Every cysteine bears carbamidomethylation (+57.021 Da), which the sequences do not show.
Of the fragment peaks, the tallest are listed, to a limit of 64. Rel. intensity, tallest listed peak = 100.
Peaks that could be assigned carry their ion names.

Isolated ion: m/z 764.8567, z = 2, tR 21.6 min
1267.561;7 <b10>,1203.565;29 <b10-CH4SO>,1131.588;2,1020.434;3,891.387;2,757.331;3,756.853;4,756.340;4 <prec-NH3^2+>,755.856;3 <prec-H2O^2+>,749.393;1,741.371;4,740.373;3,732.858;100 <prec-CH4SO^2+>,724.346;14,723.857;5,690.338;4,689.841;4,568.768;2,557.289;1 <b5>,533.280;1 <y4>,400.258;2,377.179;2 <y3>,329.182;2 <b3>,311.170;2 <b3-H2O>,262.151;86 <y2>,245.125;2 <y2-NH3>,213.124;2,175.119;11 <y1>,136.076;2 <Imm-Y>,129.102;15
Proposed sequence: KAEVEM(ox)YERDSR
Chance of being right: 0.99
Runners-up: -
Formula: C62H101N19O24S; Share of listed intensity explained: 78%; Source protein: Heat shock protein (LMXM_18_1370, E9ARS1); Protein's organism: Leishmania mexicana; Neutral mass: 1527.699 Da; Stretches of unproven order: K1-E3, V4-E5, M6-E8

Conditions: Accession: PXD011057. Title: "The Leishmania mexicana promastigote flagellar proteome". The sample derives from Leishmania mexicana MHOM/GT/2001/U1103. Calcium shock and shearing, sucrose gradient centrifugation, 1% octylglucoside soluble/insoluble split; SDS-PAGE lanes cut into eight gel slices, TCEP/iodoacetamide, PNGase F deglycosylation, trypsin digestion, C18 desalting; Ultimate 3000 RSLCnano coupled to Q Exactive Orbitrap. Sample conditions: run type: fraction series; time: promastigote stage; material: deflagellated cell bodies; extract: detergent-soluble (1% octylglucoside supernatant); fraction: gel slice 3. Digestion enzyme: trypsin. Measured on Q Exactive.